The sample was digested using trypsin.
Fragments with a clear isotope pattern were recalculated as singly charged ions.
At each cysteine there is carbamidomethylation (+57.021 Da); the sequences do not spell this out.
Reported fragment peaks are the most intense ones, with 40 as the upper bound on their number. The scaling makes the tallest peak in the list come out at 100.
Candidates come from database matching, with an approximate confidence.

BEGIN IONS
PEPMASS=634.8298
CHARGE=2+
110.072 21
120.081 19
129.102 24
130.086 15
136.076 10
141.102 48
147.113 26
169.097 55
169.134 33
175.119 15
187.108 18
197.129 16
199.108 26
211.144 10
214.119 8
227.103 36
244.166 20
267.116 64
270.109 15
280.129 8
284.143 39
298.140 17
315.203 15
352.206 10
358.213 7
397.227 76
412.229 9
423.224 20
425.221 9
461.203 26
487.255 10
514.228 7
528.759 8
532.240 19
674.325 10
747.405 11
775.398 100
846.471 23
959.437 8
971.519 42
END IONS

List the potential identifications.
- APEPVPTFDAPK [99%]

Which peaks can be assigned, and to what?
immonium F (120.081), y1-H2O (129.102), y1-NH3 (130.086), a2 (141.102), y1 (147.113), b2 (169.097), y2 (244.166), b3-H2O (280.129), b3 (298.140), y3 (315.203), internal PEPV (423.224), internal PTFD (461.203), internal PTFDA (532.240), y7 (775.398), y9 (971.519)

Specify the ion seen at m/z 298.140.
What appears at m/z 298.140 is b3, namely the first 3 residues (APE), charge 1+.

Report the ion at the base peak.
The annotation at m/z 775.398 is y7, which stands for the last 7 residues (PTFDAPK), charge 1+.

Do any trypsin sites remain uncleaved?
No site was missed.

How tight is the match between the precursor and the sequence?
Compared with the calculated m/z (634.8297), the error amounts to +0.2 ppm.